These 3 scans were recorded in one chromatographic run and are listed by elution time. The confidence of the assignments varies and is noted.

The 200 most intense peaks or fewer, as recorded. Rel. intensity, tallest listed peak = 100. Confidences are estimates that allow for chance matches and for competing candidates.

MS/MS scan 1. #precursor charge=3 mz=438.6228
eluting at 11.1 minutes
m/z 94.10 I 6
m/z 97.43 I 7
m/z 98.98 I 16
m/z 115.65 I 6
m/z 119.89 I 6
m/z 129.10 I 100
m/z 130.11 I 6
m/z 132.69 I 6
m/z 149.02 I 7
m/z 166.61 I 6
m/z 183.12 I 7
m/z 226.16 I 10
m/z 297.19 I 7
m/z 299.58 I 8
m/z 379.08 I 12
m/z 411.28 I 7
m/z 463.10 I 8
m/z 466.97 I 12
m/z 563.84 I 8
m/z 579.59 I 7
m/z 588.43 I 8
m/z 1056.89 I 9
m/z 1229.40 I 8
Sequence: unknown

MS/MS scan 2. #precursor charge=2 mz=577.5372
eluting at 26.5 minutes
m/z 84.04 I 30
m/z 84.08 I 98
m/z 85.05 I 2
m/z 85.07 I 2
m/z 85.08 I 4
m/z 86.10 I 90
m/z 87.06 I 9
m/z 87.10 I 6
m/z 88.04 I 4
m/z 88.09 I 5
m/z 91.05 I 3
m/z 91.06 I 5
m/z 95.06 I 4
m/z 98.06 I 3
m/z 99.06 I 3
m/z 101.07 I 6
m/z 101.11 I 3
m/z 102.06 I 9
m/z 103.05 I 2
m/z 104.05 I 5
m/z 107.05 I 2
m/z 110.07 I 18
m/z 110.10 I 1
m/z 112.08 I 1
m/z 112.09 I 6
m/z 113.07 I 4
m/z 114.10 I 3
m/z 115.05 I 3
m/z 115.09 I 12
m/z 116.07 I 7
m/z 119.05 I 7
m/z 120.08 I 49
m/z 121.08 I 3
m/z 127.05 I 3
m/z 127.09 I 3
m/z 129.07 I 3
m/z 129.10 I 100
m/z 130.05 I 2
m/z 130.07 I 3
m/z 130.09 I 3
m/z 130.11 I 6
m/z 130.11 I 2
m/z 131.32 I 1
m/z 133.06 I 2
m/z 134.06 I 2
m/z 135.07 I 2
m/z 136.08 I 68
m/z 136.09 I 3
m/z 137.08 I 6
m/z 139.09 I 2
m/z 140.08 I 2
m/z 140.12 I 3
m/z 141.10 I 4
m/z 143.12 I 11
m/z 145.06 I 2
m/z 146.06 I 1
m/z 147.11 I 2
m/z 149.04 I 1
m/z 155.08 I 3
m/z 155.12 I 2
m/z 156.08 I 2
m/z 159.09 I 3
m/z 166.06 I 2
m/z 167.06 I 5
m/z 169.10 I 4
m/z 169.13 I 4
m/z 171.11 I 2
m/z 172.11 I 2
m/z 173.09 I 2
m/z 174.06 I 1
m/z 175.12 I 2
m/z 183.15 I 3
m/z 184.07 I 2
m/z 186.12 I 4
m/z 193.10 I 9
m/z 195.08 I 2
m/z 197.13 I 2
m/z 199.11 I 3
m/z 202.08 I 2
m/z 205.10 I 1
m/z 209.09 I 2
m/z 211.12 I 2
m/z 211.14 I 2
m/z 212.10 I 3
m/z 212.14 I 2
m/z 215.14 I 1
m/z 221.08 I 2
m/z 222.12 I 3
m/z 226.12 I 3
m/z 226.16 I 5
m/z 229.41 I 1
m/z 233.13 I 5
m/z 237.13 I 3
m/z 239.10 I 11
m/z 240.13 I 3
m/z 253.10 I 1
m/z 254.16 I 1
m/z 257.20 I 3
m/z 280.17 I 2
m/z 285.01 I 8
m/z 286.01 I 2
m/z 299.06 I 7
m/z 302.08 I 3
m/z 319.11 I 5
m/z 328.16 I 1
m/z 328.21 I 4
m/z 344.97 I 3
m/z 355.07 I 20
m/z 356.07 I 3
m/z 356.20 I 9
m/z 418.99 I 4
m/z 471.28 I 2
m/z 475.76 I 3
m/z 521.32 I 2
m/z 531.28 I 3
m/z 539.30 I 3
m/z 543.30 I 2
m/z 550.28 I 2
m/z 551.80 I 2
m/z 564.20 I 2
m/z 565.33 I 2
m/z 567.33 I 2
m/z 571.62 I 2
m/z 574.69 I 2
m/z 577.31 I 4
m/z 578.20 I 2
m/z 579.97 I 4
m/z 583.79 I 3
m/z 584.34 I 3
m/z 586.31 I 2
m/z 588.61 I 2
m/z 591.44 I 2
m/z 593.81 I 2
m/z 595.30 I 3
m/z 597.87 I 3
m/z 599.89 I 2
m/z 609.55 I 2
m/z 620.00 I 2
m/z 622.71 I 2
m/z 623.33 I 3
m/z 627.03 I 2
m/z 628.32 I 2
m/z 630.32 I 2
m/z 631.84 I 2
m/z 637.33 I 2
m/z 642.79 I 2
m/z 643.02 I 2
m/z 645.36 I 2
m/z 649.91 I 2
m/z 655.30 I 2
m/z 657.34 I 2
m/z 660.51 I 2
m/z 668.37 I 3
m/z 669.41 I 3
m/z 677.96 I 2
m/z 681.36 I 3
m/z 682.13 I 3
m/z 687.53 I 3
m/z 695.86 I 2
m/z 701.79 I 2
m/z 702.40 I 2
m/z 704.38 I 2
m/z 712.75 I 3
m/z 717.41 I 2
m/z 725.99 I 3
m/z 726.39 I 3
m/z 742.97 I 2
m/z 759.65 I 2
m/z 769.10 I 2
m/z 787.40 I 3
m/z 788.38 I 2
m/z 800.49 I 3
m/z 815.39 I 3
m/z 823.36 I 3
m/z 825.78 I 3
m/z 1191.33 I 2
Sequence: no peptide assigned

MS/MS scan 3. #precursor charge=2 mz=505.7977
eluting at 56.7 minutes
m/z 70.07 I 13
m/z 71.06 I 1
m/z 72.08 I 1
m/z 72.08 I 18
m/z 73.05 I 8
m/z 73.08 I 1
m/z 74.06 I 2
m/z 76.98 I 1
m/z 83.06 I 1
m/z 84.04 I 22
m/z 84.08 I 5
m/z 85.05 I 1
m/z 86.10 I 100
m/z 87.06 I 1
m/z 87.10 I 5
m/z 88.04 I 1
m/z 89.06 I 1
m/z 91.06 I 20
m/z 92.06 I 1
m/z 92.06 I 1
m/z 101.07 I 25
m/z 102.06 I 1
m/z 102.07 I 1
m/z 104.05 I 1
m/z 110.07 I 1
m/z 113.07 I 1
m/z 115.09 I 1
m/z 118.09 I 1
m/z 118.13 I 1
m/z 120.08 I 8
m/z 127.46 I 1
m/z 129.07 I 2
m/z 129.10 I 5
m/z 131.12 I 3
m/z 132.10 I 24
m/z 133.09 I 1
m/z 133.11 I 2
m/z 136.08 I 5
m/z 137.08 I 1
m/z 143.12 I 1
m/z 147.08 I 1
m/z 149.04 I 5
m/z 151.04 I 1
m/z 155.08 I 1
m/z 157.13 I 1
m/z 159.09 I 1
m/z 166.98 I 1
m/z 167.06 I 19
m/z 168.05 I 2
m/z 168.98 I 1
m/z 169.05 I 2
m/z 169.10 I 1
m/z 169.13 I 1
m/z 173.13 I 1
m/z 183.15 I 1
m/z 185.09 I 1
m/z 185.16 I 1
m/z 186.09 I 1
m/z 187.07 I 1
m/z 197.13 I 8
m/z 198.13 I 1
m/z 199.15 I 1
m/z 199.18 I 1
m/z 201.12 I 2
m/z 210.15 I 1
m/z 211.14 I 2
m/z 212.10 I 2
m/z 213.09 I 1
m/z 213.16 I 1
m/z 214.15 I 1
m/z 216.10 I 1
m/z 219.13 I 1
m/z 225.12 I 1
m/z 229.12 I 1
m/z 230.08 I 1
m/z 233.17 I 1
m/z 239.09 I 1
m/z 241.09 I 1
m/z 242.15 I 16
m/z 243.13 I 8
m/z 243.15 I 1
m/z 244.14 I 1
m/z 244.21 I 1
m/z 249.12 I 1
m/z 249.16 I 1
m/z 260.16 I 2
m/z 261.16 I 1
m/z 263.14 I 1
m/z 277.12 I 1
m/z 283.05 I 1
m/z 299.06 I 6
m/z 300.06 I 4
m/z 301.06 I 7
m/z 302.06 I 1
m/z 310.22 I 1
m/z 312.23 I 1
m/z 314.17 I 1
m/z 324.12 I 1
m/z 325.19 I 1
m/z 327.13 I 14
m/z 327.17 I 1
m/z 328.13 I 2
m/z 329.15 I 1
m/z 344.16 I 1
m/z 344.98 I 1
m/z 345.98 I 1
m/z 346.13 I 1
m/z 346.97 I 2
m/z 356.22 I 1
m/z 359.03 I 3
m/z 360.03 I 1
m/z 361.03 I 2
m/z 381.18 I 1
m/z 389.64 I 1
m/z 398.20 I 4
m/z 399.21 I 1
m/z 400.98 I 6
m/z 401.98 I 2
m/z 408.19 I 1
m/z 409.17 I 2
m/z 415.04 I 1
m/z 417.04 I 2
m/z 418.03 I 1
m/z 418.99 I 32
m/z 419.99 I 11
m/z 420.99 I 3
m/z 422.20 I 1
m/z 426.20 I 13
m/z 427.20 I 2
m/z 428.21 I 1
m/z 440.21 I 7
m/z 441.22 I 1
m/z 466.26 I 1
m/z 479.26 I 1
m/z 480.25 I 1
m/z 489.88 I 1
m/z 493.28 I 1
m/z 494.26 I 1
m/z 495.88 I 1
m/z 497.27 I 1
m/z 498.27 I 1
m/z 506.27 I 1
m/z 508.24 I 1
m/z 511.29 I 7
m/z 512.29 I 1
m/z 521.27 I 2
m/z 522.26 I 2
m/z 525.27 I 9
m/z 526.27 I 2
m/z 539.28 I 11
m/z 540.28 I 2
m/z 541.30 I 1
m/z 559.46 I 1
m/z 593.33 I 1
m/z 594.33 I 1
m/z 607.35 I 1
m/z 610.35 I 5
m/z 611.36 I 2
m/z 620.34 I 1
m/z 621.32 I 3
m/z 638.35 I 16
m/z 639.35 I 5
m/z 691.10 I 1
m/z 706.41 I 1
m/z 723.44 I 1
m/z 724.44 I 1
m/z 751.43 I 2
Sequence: LPNDVVLQI 95%
Identified fragments: immonium P (70.07), immonium V (72.08), immonium V isotope (73.08), immonium Q-17 (84.04), immonium Q-17 isotope (85.05), immonium L/I (86.10), immonium N (87.06), immonium L/I isotope (87.10), immonium D (88.04), immonium Q (101.07), immonium Q isotope (102.07), y(1) (132.10), y(1) isotope (133.11), a(2) (183.15), internal VL-28 (185.16), internal VV (199.15), b(2) (211.14), internal PN (212.10), internal VL (213.16), internal ND (230.08), y(2)-18 (242.15), y(2)-17 (243.13), y(2)-18 isotope (243.15), y(2)-17 isotope (244.14), y(2) (260.16), internal VVL (312.23), internal DVV (314.17), b(3) (325.19), internal PND (327.13), internal PND isotope (328.13), internal NDV (329.15), y(3)-17 (356.22), b(4)-18 (422.20), internal PNDV (426.20), internal PNDV isotope (427.20), internal PNDV 2nd isotope (428.21), b(4) (440.21), b(4) isotope (441.22), a(5) (511.29), a(5) isotope (512.29), b(5)-18 (521.27), b(5)-17 (522.26), internal PNDVV (525.27), internal PNDVV isotope (526.27), b(5) (539.28), b(5) isotope (540.28), a(6) (610.35), a(6) isotope (611.36), b(6)-18 (620.34), b(6)-17 (621.32), b(6) (638.35), b(6) isotope (639.35), a(7) (723.44), a(7) isotope (724.44), b(7) (751.43)

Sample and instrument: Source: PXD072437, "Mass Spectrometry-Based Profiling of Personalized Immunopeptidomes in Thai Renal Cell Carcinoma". This one is from Homo sapiens. Tissue pulverised and lysed; HLA class I complexes immunopurified with W6/32 antibody on Protein G; peptides eluted in 10% acetic acid; offline RP-HPLC into 11 pooled fractions; nano LC-MS/MS on Q Exactive, label-free. Experimental condition: material: kidney tumour tissue; clinical group: renal cell carcinoma; extract: HLA class I immunopeptides (W6/32 immunoprecipitation); fraction: 6. The samples were not digested with a protease. MS instrument: Q Exactive HF.